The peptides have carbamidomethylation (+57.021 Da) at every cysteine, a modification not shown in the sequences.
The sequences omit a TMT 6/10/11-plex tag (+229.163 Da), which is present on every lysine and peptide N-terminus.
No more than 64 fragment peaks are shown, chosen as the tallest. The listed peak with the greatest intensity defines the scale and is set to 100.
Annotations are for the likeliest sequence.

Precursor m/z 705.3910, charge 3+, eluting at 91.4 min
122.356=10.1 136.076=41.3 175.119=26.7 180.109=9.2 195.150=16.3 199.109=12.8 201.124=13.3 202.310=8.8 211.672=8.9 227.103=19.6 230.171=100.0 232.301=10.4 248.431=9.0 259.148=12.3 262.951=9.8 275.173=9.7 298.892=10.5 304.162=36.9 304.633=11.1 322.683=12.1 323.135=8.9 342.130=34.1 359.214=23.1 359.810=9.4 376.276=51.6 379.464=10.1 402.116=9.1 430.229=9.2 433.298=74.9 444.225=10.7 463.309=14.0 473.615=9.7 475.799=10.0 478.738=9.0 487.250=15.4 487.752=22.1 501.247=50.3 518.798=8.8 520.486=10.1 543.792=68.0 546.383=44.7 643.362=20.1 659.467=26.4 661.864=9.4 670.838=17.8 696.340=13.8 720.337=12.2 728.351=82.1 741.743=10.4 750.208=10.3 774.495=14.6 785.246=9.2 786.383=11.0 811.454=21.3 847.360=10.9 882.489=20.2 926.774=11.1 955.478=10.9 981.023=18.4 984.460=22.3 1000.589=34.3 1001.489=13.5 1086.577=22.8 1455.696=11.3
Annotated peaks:
mz,ion
376.276,y1+
433.298,y2+
546.383,y3+
659.467,y4+
774.495,y5+
1000.589,y7+
359.214,b1+
322.683,b3++
444.225,b5++
1001.489,b6+
501.247,b6++
670.838,b9++
1455.696,b10+
728.351,b10++
984.460,b6-NH3+
342.130,int(PED)
230.171,cleaved tag
Top candidate: EERENNLPEDILGK
Estimated confidence: high, 99%
Alternatives: none close
Modified residues: only the fixed ones | Calculated mass: 2113.1421 Da | Error: +4.3 ppm | Intensity explained: 47% | Bond coverage: 10 of 13 | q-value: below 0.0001 | Stretches of unproven order: E2-R3, E4-N5, P8-E9

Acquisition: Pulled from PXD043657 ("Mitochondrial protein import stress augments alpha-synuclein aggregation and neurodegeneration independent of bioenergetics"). The sample under study is from Mus musculus. Recorded for this sample: material: spinal cord, Triton X-100 insoluble fraction; extract: 0.5% Triton X-100 insoluble fraction. Enzyme: trypsin. For these measurements the instrument was Orbitrap Fusion Lumos.